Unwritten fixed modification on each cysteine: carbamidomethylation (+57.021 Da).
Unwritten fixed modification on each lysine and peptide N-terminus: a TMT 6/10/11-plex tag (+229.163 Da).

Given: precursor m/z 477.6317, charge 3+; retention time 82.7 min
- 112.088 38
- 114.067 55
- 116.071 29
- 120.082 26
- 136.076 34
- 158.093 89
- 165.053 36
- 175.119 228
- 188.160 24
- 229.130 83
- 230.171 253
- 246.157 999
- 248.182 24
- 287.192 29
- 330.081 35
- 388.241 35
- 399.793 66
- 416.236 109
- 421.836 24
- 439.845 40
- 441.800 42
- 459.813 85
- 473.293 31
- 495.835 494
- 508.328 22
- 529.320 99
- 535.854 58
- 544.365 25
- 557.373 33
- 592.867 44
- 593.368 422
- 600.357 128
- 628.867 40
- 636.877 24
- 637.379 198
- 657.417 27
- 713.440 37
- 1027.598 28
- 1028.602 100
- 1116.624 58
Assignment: GELALKDAR (99%)
Modified residues: only the fixed ones; Chemical formula: C57[13C]8H113N15[15N]2O18; Mass error: +5.2 ppm; Explained intensity: 63%; Backbone bonds with an ion: 8 of 8; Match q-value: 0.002; Measured neutral mass: 1429.873 Da
Marked peaks:
  175.12 y1
  246.16 y2
  508.33 y7²⁺
  287.19 b1
  416.24 b2
  529.32 b3
  600.36 b4
  713.44 b5
  535.85 b6²⁺
  593.37 b7²⁺
  158.09 y1-NH3
  229.13 y2-NH3
  388.24 a2
  473.29 internal KD
  657.42 internal ALKD
  112.09 imm(R-NH3)
  230.17 cleaved tag

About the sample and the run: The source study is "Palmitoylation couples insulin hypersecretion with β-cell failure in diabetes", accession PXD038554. Material from Mus musculus was analysed. Recorded for this sample: material: pancreatic islets; extract: acyl-RAC palmitoylated protein enrichment. Enzymatic digestion was performed using trypsin. Analysis was carried out on Q Exactive HF.